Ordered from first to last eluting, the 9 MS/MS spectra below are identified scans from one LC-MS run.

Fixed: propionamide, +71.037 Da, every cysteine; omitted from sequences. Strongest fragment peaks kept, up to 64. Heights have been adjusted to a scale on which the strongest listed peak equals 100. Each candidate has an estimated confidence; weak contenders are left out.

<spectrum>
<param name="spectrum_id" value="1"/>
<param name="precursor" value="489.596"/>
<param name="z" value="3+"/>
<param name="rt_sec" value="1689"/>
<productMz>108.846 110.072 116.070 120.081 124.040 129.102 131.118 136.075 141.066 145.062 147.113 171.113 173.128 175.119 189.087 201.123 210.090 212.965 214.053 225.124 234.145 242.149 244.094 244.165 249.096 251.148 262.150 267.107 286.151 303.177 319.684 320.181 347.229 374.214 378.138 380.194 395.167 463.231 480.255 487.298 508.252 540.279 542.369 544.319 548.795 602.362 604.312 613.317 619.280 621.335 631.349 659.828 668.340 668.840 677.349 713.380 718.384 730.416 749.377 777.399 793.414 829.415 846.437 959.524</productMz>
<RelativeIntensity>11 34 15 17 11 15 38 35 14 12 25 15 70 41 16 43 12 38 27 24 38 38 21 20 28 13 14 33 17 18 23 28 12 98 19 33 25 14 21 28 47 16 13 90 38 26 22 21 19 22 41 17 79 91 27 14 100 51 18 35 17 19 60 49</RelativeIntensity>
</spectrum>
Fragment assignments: 175.119 = y1, 303.177 = y2, 374.214 = y3, 487.298 = y4, 544.319 = y5, 631.349 = y6, 718.384 = y7, 846.437 = y8, 959.524 = y9, 548.795 = y10++, 613.317 = y11++, 677.349 = y12++, 242.149 = b2, 508.252 = b4, 621.335 = b5, 286.151 = y2-NH3, 829.415 = y8-NH3, 540.279 = y10-NH3++, 668.340 = y12-H2O++, 668.840 = y12-NH3++, 225.124 = b2-NH3, 604.312 = b5-NH3, 480.255 = a4, 145.062 = internal-SG, 171.113 = internal-GL, 249.096 = internal-EH-H2O, 251.148 = internal-HL, 267.107 = internal-EH, 380.194 = internal-EHL, 395.167 = internal-QEH, 110.072 = imm. H
Potential peptides:
1) IQEHLQSSGLAQR: very high, 99%
Theoretical neutral mass: 1465.7637 Da
Taxon: Bos taurus
Neutral mass: 1465.766 Da

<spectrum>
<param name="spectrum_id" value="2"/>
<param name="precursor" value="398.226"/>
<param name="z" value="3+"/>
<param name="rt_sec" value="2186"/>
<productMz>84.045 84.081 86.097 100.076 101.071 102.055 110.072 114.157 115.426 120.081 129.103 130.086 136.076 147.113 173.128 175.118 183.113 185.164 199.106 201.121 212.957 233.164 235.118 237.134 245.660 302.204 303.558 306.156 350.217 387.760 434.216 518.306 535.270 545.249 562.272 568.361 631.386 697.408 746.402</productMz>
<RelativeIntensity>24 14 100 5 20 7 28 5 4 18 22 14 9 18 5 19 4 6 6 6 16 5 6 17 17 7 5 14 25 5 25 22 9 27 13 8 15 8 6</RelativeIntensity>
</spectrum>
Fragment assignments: 175.118 = y1, 306.156 = y2, 434.216 = y3, 562.272 = y4, 746.402 = y6, 350.217 = b3, 518.306 = b5, 631.386 = b6, 545.249 = y4-NH3, 185.164 = a2, 235.118 = internal-HP, 237.134 = internal-VH, 84.045 = imm. Q-NH3, 86.097 = imm. L/I, 101.071 = imm. Q, 110.072 = imm. H
Potential peptides:
1) LVHPALQQMR: very high, 99%
Theoretical neutral mass: 1191.6546 Da
Taxon: Bos taurus
Neutral mass: 1191.656 Da

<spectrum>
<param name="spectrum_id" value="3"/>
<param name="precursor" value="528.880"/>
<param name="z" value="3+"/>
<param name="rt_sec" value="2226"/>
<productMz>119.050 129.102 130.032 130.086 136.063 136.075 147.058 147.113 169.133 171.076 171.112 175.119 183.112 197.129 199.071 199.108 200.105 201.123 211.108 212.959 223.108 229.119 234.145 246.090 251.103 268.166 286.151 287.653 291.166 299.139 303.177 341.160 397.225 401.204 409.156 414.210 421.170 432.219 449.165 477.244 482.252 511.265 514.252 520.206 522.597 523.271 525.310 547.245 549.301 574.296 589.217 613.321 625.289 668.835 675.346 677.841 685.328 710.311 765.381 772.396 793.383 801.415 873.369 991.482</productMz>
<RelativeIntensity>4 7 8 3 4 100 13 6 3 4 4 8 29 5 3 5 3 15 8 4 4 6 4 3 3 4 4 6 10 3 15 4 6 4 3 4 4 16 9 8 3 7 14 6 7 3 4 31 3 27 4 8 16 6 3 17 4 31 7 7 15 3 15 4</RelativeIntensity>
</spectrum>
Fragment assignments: 175.119 = y1, 303.177 = y2, 432.219 = y3, 547.245 = y4, 710.311 = y5, 873.369 = y6, 286.151 = y2-NH3, 414.210 = y3-H2O, 199.071 = b2-H2O, 449.165 = b4-H2O, 520.206 = b5-H2O, 223.108 = internal-SY-CO, 246.090 = internal-AC, 251.103 = internal-SY, 409.156 = internal-YAC, 136.075 = imm. Y
Potential peptides:
1) ESSYACYYDEQR: very high, 99%
Theoretical neutral mass: 1583.6198 Da
Taxon: Bos taurus
Neutral mass: 1583.618 Da

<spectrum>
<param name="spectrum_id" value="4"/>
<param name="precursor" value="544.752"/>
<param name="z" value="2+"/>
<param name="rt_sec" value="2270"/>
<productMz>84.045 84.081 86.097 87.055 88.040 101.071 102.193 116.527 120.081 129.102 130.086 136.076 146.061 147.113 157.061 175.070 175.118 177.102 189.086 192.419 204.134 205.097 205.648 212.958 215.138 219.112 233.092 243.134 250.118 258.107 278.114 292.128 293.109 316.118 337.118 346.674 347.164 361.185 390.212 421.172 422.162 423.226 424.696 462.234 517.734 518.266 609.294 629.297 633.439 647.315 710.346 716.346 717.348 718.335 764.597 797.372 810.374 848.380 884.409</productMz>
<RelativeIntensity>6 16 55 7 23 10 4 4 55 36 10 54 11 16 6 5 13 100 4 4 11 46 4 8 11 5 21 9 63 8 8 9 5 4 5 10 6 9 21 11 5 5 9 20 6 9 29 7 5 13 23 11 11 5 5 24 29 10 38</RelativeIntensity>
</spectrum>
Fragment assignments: 175.118 = y1, 361.185 = y3, 462.234 = y4, 609.294 = y5, 710.346 = y6, 797.372 = y7, 884.409 = y8, 205.097 = b2, 292.128 = b3, 346.674 = y6-H2O++, 347.164 = y6-NH3++, 177.102 = a2, 84.045 = imm. E-H2O, 120.081 = imm. F
Potential peptides:
1) GFSSTFTGER: very high, 99%
Theoretical neutral mass: 1087.4934 Da
Taxon: Bos taurus
Neutral mass: 1087.489 Da

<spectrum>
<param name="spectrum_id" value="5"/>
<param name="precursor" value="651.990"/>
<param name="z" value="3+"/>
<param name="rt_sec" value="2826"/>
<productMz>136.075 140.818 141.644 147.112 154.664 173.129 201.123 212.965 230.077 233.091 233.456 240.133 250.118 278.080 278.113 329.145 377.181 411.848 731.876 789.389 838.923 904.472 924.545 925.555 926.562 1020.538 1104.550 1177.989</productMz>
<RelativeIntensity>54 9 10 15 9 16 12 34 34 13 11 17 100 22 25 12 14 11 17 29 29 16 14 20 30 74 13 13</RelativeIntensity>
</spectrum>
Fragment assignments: 147.112 = y1, 1020.538 = y9, 731.876 = y13++, 789.389 = y14++, 838.923 = y15++, 278.113 = b2, 377.181 = b3, 250.118 = a2, 173.129 = internal-IS-CO, 201.123 = internal-IS, 230.077 = internal-DN, 329.145 = internal-VDN, 136.075 = imm. Y
Potential peptides:
1) NYVDNAEKPGISDQLYK: high, 90%
Theoretical neutral mass: 1952.9480 Da
Taxon: Bos taurus
Neutral mass: 1952.948 Da

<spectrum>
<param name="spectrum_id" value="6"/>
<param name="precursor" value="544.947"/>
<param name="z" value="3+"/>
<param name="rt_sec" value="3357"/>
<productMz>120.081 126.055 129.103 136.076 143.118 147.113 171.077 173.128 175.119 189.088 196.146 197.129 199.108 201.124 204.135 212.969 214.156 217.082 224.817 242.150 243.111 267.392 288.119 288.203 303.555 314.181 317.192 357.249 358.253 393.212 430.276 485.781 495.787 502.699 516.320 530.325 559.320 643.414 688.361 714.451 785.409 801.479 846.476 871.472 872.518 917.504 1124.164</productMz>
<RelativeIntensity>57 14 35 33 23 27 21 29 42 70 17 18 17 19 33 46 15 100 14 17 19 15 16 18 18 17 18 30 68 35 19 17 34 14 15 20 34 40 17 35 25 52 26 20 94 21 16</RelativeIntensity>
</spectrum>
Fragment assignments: 175.119 = y1, 317.192 = y3, 430.276 = y4, 559.320 = y5, 688.361 = y6, 785.409 = y7, 393.212 = y7++, 242.150 = b2, 214.156 = a2, 136.076 = imm. Y
Potential peptides:
1) QIYLSENPEEIAAR: very high, 99%
Theoretical neutral mass: 1631.8155 Da
Taxon: Bos taurus
Neutral mass: 1631.819 Da

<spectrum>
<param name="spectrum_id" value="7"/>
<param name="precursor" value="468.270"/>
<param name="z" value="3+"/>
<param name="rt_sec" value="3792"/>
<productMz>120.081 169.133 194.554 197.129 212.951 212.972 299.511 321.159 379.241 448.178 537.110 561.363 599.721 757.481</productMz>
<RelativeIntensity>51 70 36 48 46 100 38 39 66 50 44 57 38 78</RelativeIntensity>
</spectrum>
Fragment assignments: 561.363 = y5, 757.481 = y7, 379.241 = y7++, 448.178 = b4, 120.081 = imm. F
Potential peptides:
1) FGNEVVPVTITVK: high, 90%
Theoretical neutral mass: 1401.7868 Da
Taxon: Bos taurus
Neutral mass: 1401.788 Da

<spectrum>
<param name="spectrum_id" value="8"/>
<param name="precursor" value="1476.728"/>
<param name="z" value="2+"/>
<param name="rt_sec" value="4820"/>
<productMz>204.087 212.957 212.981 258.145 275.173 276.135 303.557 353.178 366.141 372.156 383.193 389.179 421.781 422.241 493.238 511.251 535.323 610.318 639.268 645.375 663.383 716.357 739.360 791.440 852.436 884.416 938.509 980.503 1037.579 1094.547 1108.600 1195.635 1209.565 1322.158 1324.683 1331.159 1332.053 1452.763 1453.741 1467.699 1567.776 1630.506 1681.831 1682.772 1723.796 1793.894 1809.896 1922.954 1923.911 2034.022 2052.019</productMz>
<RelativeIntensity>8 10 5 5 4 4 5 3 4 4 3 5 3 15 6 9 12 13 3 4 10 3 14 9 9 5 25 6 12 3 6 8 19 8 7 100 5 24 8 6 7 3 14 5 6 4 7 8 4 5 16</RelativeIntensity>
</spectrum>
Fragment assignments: 275.173 = y2, 422.241 = y3, 535.323 = y4, 663.383 = y5, 791.440 = y6, 938.509 = y7, 1037.579 = y8, 1108.600 = y9, 1195.635 = y10, 1324.683 = y11, 1452.763 = y13, 1567.776 = y14, 1681.831 = y15, 1809.896 = y16, 1922.954 = y17, 2052.019 = y18, 1331.159 = y24++, 389.179 = b3, 258.145 = y2-NH3, 2034.022 = y18-H2O, 1322.158 = y24-H2O++, 372.156 = b3-NH3, 884.416 = b8-NH3, 1467.699 = precursor-H2O++, 276.135 = internal-FQ, 383.193 = internal-PPST, 511.251 = internal-PPSTQ, 610.318 = internal-PPSTQV
Potential peptides:
1) QYPPSTQVELQNDGAESAVFQQLFQK: very high, 99%
Theoretical neutral mass: 2951.4301 Da
Taxon: Bos taurus
Neutral mass: 2951.441 Da

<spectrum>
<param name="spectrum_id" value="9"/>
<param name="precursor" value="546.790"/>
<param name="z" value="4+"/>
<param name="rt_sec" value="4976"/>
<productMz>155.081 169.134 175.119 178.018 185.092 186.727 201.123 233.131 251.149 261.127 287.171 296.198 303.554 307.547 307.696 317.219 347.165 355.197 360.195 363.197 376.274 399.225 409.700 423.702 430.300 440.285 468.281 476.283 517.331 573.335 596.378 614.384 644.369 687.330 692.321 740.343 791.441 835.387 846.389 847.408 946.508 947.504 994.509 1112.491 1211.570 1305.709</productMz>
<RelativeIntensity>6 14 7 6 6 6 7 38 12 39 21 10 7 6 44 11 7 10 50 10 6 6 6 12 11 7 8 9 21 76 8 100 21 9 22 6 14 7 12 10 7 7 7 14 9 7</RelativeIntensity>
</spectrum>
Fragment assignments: 317.219 = y3, 430.300 = y4, 517.331 = y5, 614.384 = y6, 307.696 = y6++, 261.127 = b2, 360.195 = b3, 596.378 = y6-H2O, 296.198 = b3-CH4SO, 233.131 = a2, 185.092 = internal-PS, 201.123 = internal-SL, 251.149 = internal-LH, 355.197 = internal-AVPS, 468.281 = internal-PSLGL
Potential peptides:
1) M[Oxidation]LVSSEDVLHSWAVPSLGLK: high, 90%
Theoretical neutral mass: 2183.1296 Da
Neutral mass: 2183.131 Da

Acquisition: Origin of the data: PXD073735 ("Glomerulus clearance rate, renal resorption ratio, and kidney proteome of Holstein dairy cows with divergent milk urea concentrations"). The sample originates from Bos taurus. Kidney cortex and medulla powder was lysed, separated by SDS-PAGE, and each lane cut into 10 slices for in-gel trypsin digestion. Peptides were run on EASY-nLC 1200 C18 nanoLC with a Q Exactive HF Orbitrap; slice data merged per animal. The sample: strain: German Holstein; material: kidney cortex and medulla; medium: total mixed ration, 15% crude protein. Protein cleavage by trypsin. The experiment used Q Exactive HF as its mass spectrometer.